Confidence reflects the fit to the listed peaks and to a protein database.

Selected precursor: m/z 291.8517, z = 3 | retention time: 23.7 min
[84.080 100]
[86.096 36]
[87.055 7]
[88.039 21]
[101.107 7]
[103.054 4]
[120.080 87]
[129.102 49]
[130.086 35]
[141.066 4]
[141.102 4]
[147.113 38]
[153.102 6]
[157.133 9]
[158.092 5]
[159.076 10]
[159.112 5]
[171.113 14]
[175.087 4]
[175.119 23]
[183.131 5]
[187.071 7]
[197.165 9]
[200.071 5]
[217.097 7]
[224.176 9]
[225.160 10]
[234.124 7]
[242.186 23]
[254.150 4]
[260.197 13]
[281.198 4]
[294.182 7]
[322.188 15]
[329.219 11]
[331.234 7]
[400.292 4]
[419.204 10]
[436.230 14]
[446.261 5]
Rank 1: KLSVDALK (99%)
Modified residues: none | Elemental formula: C39H72N10O12 | Calculated mass: 872.5331 Da | Order not shown by the fragments: K1-L2
Assigned peaks:
y1 147.113
y2 260.197
y3 331.234
y4 446.261
b2 242.186
b3 329.219
y1-H2O 129.102
y1-NH3 130.086
b2-H2O 224.176
b2-NH3 225.160
a1 101.107
immonium K-NH3 84.080
immonium L/I 86.096
immonium D 88.039

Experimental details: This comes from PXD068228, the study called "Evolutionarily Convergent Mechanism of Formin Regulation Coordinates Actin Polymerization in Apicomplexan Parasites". Taxonomy: Toxoplasma gondii ME49. Sample details: strain: ME49; extract: in-gel tryptic digest. The sample was digested using trypsin. The instrument in this experiment was Orbitrap Eclipse.